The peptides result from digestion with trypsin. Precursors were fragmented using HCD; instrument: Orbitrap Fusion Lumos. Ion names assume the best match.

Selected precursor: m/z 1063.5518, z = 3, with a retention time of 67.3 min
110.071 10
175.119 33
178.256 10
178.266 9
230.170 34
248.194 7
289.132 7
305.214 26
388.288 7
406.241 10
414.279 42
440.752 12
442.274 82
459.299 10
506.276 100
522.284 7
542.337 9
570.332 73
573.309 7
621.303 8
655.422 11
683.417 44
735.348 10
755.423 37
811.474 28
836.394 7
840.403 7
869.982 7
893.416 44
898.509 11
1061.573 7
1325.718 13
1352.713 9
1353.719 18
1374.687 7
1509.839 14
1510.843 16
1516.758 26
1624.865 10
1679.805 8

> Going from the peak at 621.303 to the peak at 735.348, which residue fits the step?
The match is asparagine (N): gap 114.045, residue mass 114.043.

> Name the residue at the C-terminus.
R, that is, arginine.

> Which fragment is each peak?
| m/z | ion |
|---|---|
| 506.276 | y4 |
| 442.274 | b1 |
| 570.332 | b2 |
| 683.417 | b3 |
| 893.416 | y8 |
| 414.279 | a1 |
| 755.423 | y11(2+) |
| 175.119 | y1 |
| 811.474 | b4 |
| 305.214 | whole tag |
| 1510.843 | y11+i |
| 1509.839 | y11 |
| 1325.718 | y9 |
| 440.752 | b5-H2O(2+) |
| 898.509 | b5 |
| 655.422 | a3 |
| 110.071 | imm(H) |
| 406.241 | b4(2+) |
| 1624.865 | y12 |
| 735.348 | y6 |
| 542.337 | a2 |
| 621.303 | y5 |
| 1679.805 | b11 |
| 1061.573 | b6 |
| 840.403 | b11(2+) |
| 289.132 | y2-NH3 |
| 522.284 | b6-H2O(2+) |
| 836.394 | y7 |

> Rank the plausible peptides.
{"[+304.2071]-HQIQSYTC[+57.0215]EIDALK[+304.2071]GTNDSLMR": "99%"}

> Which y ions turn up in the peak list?
y1, y4, y5, y6, y7, y8, y9, y11 and y12.

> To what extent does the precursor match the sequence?
The deviation from the calculated m/z of 1063.5490 is +2.7 ppm.